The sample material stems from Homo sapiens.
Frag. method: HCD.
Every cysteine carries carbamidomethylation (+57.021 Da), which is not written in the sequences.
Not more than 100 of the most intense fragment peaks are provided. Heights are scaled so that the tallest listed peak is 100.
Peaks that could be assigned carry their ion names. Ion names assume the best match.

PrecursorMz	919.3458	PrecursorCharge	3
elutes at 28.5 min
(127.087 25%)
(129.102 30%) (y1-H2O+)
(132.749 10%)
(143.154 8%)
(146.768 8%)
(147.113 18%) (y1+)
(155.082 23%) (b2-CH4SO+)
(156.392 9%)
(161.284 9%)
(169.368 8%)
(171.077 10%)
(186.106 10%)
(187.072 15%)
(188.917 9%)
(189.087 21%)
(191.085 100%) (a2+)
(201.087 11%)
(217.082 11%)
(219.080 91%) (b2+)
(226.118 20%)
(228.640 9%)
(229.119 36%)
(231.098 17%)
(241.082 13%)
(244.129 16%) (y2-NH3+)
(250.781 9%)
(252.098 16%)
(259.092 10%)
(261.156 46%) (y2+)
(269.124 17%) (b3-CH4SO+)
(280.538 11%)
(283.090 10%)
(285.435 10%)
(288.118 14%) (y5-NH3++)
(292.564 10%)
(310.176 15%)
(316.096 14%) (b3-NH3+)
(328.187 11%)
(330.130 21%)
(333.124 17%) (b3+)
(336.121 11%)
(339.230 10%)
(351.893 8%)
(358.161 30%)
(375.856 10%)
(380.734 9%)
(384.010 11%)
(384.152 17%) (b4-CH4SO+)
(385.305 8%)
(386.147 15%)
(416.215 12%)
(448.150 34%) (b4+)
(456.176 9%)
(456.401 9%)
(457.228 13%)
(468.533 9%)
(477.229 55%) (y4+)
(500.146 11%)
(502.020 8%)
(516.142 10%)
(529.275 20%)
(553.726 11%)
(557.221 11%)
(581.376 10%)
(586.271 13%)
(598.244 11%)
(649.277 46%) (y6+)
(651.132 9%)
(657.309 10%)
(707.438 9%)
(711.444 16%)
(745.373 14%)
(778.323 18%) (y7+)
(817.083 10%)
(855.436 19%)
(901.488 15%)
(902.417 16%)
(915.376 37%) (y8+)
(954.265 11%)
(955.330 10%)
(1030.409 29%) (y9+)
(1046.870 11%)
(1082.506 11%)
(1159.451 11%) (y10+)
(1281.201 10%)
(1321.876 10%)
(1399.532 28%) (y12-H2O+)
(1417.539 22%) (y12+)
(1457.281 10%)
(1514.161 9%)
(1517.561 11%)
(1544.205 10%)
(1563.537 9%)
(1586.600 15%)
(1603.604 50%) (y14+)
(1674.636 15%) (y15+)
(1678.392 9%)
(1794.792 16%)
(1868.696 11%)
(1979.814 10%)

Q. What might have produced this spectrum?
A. M[Oxidation]ANDSTETSEAGEEEEDHEGDSENK
P(correct): 99%

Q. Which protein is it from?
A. Synaptic vesicle membrane protein VAT-1 homolog-like (VAT1L, Q9HCJ6), residues 388 to 412.

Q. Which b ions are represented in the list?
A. b2, b3 and b4.

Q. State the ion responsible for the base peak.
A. m/z 191.085 corresponds to a2+, i.e. the first 2 residues (MA), charge 1+, minus CO.